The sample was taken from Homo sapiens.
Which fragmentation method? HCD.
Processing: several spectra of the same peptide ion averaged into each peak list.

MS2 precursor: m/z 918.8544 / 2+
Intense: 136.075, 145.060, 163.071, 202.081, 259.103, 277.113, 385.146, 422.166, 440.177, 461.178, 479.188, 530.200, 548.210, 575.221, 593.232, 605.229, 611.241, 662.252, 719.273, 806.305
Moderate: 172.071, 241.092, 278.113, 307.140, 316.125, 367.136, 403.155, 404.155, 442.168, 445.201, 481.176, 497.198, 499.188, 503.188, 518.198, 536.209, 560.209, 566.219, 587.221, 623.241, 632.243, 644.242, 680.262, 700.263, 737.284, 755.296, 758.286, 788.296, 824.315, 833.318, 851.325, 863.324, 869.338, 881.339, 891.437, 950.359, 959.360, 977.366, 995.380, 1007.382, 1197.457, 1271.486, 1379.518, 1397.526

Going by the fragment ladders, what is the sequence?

From precursor m/z 918.8544 and charge 2+, the neutral mass comes to 1835.694 Da.

y fragments, read from the C-terminus, starting with one water and one proton (19.018):
y2 163.071: +144.053 = a gap that may be G + S (this step gives no order)
y ion 277.113: +114.042 = maybe N, or G + G
y ion 440.177: +163.064 = Y
y ion 497.198: +57.021 = G
y ion 611.241: +114.043 = maybe N, or G + G
y ion 755.296: +144.055 = a gap that may be G + S (this step gives no order)
y ion 869.338: +114.042 = maybe N, or G + G
y ion 1271.486: +402.148 = a gap of unknown composition
Final y -> MH+: 565.22 = a gap of unknown composition

Beginning at a proton (1.007), read the b ions from the N-terminus:
b ion 202.081: +201.074 = a gap that may be N + S (this step gives no order)
b ion 259.103: +57.022 = G
b ion 316.125: +57.022 = G
b ion 403.155: +87.030 = S
b ion 566.219: +163.064 = Y
b ion 623.241: +57.022 = G
b ion 680.262: +57.021 = G
b ion 737.284: +57.022 = G
b ion 824.315: +87.031 = S
b ion 881.339: +57.024 = G
b ion 1397.526: +516.187 = a gap of unknown composition

Between the cleavages of b 881.339 and y 869.338, by the precursor mass: 87.03 = S

These singly charged ions give only part of the sequence: (201.074 Da)GGSYGGGSGS(114.042 Da)(144.055 Da)(114.043 Da)GY(114.042 Da)(144.053 Da).

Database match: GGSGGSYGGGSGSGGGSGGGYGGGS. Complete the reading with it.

GGS accounts for the 201.074 gap (calc. 201.075).
GG accounts for the 114.042 gap (calc. 114.043).
GS accounts for the 144.055 gap (calc. 144.053).
GG accounts for the 114.043 gap (calc. 114.043).
GG accounts for the 114.042 gap (calc. 114.043).
GS accounts for the 144.053 gap (calc. 144.053).
Calculated mass 1835.694 Da; observed 1835.694 Da.

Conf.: 99%
Peak labels:
b4 259.103
imm(Y) 136.075
b3 202.081
y2-H2O 145.060
b6-H2O 385.146
b7-H2O 548.210
y4 277.113
y2 163.071
b9-H2O 662.252
y8 611.241
y8-H2O 593.232
y5-H2O 422.166
b10-H2O 719.273
b8-H2O 605.229
y5 440.177
b11-H2O 806.305
y6-H2O 479.188
y7-H2O 536.209
y6 497.198
b20-H2O 1379.518
b20 1397.526
y12-H2O 851.325
y18 1271.486
b13-H2O 950.359
b9 680.262
y10 755.296
internal-GGG 172.071
b10 737.284
b12 881.339
y14-H2O 995.380
b12-H2O 863.324
y12 869.338
b6 403.155
b8 623.241
b4-H2O 241.092
b5 316.125
b14-H2O 1007.382
b11 824.315
b7 566.219
internal-YGG 278.113